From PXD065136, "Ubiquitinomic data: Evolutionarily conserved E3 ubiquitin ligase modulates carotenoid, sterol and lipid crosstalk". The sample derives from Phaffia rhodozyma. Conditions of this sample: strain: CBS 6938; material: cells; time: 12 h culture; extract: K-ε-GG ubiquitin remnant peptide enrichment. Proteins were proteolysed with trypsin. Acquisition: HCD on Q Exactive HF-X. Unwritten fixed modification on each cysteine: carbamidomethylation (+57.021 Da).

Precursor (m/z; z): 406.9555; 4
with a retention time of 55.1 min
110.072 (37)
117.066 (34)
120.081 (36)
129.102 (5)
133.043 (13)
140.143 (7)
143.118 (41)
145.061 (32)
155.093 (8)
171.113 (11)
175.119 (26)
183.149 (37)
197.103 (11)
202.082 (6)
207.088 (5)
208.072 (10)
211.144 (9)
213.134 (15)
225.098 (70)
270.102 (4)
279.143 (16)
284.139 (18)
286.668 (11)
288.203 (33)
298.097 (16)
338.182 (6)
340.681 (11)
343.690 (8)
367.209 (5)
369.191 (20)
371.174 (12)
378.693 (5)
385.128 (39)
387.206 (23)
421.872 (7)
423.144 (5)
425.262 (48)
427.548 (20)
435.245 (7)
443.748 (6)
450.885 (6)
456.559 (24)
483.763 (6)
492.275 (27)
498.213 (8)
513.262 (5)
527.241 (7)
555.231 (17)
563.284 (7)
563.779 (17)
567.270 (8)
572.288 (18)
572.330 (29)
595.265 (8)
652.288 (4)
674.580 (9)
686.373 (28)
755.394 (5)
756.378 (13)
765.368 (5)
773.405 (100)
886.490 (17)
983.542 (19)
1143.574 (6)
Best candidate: SGISHCPISNFHLR
Chance of being right: 99%
Modified residues: only the fixed ones | Calculated monoisotopic mass: 1623.7940 Da | Precursor error: -0.7 ppm | Explained intensity: 84% | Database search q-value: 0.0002 | Precursor neutral mass: 1623.793 Da | Stretches of unproven order: none
Fragment ions:
  110.072 H immonium
  117.066 a2
  120.081 F immonium
  133.043 C(cam) immonium
  143.118 int GI-CO
  145.061 b2
  171.113 int GI
  175.119 y1
  183.149 int PI-CO
  197.103 int SH-CO
  202.082 int SN
  207.088 int SH-H2O
  211.144 int PI
  213.134 y3(2+)
  225.098 int SH
  270.102 int HC-CO
  286.668 y4(2+)
  288.203 y2
  298.097 int HC
  338.182 int ISH
  343.690 y5(2+)
  371.174 int CPI
  378.693 y6-NH3(2+)
  385.128 int SHC
  387.206 y6(2+)
  425.262 y3
  427.548 y10(3+)
  443.748 y7(2+)
  456.559 y11(3+)
  483.763 y8-NH3(2+)
  492.275 y8(2+)
  498.213 int ISHC
  513.262 y13(3+)
  527.241 b10(2+)
  563.284 y9-H2O(2+)
  563.779 y9-NH3(2+)
  572.288 y9(2+)
  572.330 y4
  686.373 y5
  755.394 y6-H2O
  756.378 y6-NH3
  773.405 y6
  886.490 y7
  983.542 y8
  1143.574 y9